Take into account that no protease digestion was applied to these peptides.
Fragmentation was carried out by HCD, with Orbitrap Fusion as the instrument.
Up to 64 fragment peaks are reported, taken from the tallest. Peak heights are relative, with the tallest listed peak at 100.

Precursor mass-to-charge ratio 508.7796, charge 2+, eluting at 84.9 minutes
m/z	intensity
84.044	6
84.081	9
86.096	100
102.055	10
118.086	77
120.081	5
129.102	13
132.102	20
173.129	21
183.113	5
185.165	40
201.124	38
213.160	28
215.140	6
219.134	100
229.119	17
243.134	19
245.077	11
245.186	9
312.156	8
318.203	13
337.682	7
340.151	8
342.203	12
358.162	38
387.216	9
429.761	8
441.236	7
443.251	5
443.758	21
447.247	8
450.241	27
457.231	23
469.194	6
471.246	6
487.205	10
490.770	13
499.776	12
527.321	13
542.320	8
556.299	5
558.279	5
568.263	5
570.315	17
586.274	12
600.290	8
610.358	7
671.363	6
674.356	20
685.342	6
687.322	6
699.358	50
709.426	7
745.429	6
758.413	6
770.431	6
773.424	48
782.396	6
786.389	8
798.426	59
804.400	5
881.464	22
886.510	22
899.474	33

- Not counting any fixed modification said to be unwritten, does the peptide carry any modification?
  No, nothing to report.

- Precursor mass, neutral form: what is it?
  (m/z − 1.00728) × 2 = 1015.545 Da.

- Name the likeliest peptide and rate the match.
  VLEDLEVTV
How sure: 99%
Also possible: -

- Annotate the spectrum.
  y1 118.086; y2 219.134; y3 318.203; y4 447.247; y7 804.400; b2 213.160; b3 342.203; b4 457.231; b5 570.315; b6 699.358; b7 798.426; b8 899.474; y2-H2O 201.124; y5-H2O 542.320; y7-H2O 786.389; b8-H2O 881.464; a2 185.165; a6 671.363; a7 770.431; p-H2O²⁺ 499.776; internal LE-CO 215.140; internal DL 229.119; internal LE 243.134; internal ED 245.077; internal LED-H2O 340.151; internal LED 358.162; internal LEVT 443.251; internal LEDL 471.246; internal EDLE 487.205; imm E-H2O 84.044; imm L/I 86.096; imm E 102.055
Probable co-eluting peptide: KLGDLM[Oxidation]VLL, charge 2, m/z 509.31; its peaks: y1 132.102; y2 245.186; b5 527.321; b6 674.356; b7 773.424; b8 886.510